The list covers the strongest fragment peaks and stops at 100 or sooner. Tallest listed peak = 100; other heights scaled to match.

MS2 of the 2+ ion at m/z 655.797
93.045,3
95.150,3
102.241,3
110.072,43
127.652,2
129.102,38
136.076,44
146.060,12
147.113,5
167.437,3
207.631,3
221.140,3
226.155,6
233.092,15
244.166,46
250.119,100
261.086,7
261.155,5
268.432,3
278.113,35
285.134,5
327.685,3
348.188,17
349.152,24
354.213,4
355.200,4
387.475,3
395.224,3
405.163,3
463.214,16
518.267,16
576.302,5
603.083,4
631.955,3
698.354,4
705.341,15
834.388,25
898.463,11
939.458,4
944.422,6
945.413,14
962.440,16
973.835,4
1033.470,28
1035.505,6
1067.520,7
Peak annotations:
* 129.102 = y1-H2O+
* 136.076 = Imm-Y
* 147.113 = y1+
* 250.119 = a2+
* 261.086 = b2-NH3+
* 261.155 = y2+
* 278.113 = b2+
* 348.188 = y3+
* 349.152 = b3+
* 463.214 = y4+
* 576.302 = y5+
* 705.341 = y6+
* 834.388 = y7+
* 944.422 = y8-H2O+
* 962.440 = y8+
* 1033.470 = y9+
Assignment: NYAQEELDSNK
Probability correct: 99%
Not ruled out: none in contention
Molecular formula: C54H83N15O23
Monoisotopic mass: 1309.5786 Da
Bonds covered: 9 of 10
Protein match: Ribonuclease J (rnj, P56185)
Protein's organism: Helicobacter pylori
Measured neutral mass: 1309.579 Da
Residues the ladder does not order: N1-Y2

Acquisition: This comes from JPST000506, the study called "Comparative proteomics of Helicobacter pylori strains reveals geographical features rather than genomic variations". Sample conditions: organism: Helicobacter pylori. The digesting enzyme was trypsin.